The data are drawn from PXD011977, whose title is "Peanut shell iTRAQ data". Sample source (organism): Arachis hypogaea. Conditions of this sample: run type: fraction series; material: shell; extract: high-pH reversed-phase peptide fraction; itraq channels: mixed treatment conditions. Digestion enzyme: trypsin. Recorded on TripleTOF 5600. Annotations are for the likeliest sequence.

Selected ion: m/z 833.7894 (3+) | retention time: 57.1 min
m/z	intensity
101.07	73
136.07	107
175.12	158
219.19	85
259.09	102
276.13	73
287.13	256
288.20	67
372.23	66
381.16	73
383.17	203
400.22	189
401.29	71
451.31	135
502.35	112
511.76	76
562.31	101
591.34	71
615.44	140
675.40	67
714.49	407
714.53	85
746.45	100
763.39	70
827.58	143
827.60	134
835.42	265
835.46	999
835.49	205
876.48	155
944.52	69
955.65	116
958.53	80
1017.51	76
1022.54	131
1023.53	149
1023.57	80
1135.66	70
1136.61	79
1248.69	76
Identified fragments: 175.12 y1; 287.13 b3; 288.20 y2; 372.23 a4; 400.22 b4; 401.29 y3; 502.35 y4; 714.49 y6; 827.58 y7; 944.52 y17^2+; 955.65 y8
Proposed peptide: TGQLPDPASTDNAEFQIVLTIIR
Match confidence: 90%
Alternatives: n/a
Modified residues: none; Formula: C110H179N29O37; Calculated monoisotopic mass: 2498.3017 Da; Error: +17.9 ppm; Matched intensity: 29%; Cleavages seen: 10 of 22; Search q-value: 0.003; Organism: Arachis hypogaea; Neutral mass: 2498.346 Da; Residues whose order the peaks leave open: T1-Q3, P5-D6, P7-F15, V18-L19